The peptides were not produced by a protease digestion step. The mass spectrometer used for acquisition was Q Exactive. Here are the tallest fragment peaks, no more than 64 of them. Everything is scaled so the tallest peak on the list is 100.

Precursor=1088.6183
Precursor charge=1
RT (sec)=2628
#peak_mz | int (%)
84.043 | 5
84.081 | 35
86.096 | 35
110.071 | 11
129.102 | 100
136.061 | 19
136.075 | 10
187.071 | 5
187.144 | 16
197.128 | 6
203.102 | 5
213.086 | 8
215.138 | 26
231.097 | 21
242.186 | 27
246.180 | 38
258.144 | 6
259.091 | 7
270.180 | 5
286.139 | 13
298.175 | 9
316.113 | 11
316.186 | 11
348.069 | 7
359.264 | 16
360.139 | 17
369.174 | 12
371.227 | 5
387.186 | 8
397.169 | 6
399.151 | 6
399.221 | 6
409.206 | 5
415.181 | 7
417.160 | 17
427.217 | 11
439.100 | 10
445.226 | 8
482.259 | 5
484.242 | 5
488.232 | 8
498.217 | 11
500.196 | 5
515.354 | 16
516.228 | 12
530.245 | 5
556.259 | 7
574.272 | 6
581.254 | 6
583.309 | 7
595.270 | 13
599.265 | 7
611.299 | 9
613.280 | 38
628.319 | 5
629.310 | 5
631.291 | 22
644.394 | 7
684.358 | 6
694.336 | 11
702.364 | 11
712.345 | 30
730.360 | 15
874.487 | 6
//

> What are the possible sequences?
TLTEEGVIKV (confident, 99%)

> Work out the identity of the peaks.
246.180 is y2, 613.280 is b6-H2O, 86.096 is L/I immonium, 84.081 is K-NH3 immonium, 712.345 is b7-H2O, 215.138 is b2, 631.291 is b6, 360.139 is internal-TEE, 417.160 is internal-TEEG, 187.144 is a2, 359.264 is y3, 515.354 is y5, 730.360 is b7, 286.139 is internal-EGV, 702.364 is a7, 316.113 is internal-EEG, 316.186 is b3, 445.226 is b4, 415.181 is internal-EEGV, 556.259 is b5-H2O, 644.394 is y6, 399.221 is internal-EGVI, 574.272 is b5, 874.487 is y8, 270.180 is internal-GVI, 84.043 is E-H2O immonium